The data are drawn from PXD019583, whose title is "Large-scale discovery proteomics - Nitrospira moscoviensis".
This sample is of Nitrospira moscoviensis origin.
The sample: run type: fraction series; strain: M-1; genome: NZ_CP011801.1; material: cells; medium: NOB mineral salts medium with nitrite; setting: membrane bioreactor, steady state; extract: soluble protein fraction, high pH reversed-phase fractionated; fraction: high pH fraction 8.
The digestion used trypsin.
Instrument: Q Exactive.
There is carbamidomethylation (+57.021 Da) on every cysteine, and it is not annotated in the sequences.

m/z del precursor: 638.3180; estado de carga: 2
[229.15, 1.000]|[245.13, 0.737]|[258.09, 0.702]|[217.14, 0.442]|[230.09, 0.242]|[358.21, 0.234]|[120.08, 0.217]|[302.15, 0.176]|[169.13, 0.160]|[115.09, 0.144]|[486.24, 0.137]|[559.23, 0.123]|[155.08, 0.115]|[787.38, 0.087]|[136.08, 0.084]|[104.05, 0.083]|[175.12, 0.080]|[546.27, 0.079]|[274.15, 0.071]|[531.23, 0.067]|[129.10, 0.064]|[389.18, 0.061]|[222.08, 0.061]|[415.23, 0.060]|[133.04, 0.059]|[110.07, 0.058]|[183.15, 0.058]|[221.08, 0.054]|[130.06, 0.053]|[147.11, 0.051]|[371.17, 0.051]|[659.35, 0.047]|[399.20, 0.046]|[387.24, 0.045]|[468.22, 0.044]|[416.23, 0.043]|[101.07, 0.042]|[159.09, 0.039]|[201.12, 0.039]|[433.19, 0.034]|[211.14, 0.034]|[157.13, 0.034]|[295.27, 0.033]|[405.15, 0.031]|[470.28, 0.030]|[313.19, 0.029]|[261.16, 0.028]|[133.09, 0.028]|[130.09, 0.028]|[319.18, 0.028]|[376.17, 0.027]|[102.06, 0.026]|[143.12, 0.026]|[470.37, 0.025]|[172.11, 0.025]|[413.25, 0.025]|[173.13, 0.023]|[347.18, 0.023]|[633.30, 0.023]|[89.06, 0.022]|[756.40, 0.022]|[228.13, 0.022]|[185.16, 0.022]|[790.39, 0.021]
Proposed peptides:
* IMLMPGFPCPL (0.99)
Elemental formula: C59H94N12O13S3
Explained intensity: 71%
Protein: Uncharacterized protein (NITMOv2_3627, A0A0K2GGQ6)
Location: 269-279
Organism: Nitrospira moscoviensis
Neutral mass: 1274.621 Da
Termini: one end was not made by the enzyme
Order not shown by the fragments: I1-M2, P5-G6, P10-L11
Identified fragments: 104.05 (immonium M) | 120.08 (immonium F) | 133.04 (immonium C(cam)) | 155.08 (int(PG)) | 211.14 (y2-H2O) | 217.14 (a2) | 229.15 (y2) | 230.09 (int(PC-CO)) | 245.13 (b2) | 258.09 (int(PC)) | 302.15 (int(PGF)) | 358.21 (b3) | 371.17 (y3-H2O) | 376.17 (int(MLM)) | 389.18 (y3) | 399.20 (int(LMPG)) | 405.15 (int(FPC)) | 433.19 (int(MPGF)) | 486.24 (y4) | 559.23 (int(PGFPC)) | 633.30 (y5) | 787.38 (y7) | 790.39 (b7)